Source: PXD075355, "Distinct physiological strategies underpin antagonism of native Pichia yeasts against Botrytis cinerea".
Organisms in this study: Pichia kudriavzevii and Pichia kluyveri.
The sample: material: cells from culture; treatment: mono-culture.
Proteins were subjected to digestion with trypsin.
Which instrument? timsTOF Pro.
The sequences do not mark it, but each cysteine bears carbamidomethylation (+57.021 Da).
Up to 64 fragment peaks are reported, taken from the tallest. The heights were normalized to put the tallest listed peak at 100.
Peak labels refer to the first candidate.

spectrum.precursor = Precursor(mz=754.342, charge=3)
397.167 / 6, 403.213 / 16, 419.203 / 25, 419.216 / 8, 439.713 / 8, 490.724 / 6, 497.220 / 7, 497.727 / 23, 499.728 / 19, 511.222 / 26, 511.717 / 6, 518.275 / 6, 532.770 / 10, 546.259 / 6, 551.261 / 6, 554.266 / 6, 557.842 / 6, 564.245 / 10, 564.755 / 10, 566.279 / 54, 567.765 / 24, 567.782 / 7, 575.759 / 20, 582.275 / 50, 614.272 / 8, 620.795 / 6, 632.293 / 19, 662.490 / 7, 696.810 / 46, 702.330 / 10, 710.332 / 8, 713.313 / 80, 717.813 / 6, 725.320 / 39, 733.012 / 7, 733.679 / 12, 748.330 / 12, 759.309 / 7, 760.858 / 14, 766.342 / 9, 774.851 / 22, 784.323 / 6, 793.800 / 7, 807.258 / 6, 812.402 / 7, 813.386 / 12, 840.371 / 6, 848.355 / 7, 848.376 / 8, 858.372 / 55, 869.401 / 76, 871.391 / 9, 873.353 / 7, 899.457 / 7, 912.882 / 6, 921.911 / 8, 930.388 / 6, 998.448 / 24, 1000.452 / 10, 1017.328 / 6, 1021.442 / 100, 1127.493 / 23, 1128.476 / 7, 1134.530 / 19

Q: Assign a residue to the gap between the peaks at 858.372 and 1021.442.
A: The gap is 163.070, which matches tyrosine (Y), residue mass 163.063.

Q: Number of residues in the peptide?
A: Its length is 20 residues.

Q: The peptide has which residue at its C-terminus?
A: R = arginine.

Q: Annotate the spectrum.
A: b10 at 1021.442, y5 at 713.313, y7 at 869.401, b9 at 858.372, y4 at 566.279, b13 2+ at 696.810, b14 2+ at 725.320, b10 2+ at 511.222, b11 2+ at 567.765, y8 at 998.448, y9 at 1127.493, b15 2+ at 774.851, b12 2+ at 632.293, y8 2+ at 499.728, b11 at 1134.530, y3 at 403.213, prec-H2O 3+ at 748.330, y9 2+ at 564.245, y11 2+ at 702.330, b16 2+ at 848.376, prec-CH4SO 3+ at 733.012, b8 at 759.309, b9-H2O at 840.371, y8-H2O 2+ at 490.724, y10 2+ at 620.795

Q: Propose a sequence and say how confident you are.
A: GDGAHSSFVYLEEGVM[Oxidation]YPMR 0.95